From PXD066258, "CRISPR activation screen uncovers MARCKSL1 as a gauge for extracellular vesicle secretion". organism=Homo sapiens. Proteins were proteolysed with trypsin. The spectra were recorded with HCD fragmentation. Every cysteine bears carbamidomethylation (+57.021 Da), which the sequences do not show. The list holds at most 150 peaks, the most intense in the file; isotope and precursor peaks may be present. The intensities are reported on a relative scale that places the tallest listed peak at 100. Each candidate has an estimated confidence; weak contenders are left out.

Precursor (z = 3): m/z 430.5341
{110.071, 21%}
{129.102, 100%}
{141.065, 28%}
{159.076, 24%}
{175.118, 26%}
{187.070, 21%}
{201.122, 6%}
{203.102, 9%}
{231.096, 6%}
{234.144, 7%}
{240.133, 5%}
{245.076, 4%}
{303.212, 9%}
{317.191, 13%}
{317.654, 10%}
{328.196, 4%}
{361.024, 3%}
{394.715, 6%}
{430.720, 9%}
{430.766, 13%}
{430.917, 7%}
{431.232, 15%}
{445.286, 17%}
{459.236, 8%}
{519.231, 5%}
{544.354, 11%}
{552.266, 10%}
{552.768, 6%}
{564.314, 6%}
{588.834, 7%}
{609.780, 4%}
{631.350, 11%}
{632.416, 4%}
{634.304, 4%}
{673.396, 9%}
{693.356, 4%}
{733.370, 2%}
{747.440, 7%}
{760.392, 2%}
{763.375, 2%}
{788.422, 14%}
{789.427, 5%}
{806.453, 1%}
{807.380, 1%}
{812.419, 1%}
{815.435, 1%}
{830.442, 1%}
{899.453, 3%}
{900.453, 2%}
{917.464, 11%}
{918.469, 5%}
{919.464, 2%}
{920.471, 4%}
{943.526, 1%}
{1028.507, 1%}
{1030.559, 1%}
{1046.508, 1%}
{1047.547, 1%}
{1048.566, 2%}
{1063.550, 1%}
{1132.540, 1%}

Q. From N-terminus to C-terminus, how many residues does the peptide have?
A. 12 residues in total.

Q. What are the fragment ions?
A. y1 +R (175.118); y3 +AA (317.191); y4 +K (445.286); y5 +V (544.354); y6 +E (673.396); y7 +D (788.422); y7++ (394.715); y8 +E (917.464); y8++ (459.236); y9 +E (1046.508); y10++ +G (552.266); y11++ +D (609.780); b2 +AD (187.070); y6-H2O++ (328.196); y8-H2O (899.453); a2 (159.076); y10++ M+1 (552.768); y7 M+1 (789.427); y8-H2O M+1 (900.453); y8 M+1 (918.469); y8 M+2 (919.464)

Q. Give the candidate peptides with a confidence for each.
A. ADGEEDEVKAAR
Chance of being right: 0.99

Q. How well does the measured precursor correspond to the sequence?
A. Computed m/z 430.5371, giving -7.0 ppm error.

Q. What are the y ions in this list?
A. y1, y3, y4, y5, y6, y7, y8, y9, y10 and y11.

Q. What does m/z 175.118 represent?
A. m/z 175.118 corresponds to y1, i.e. the last residue (R), charge 1+.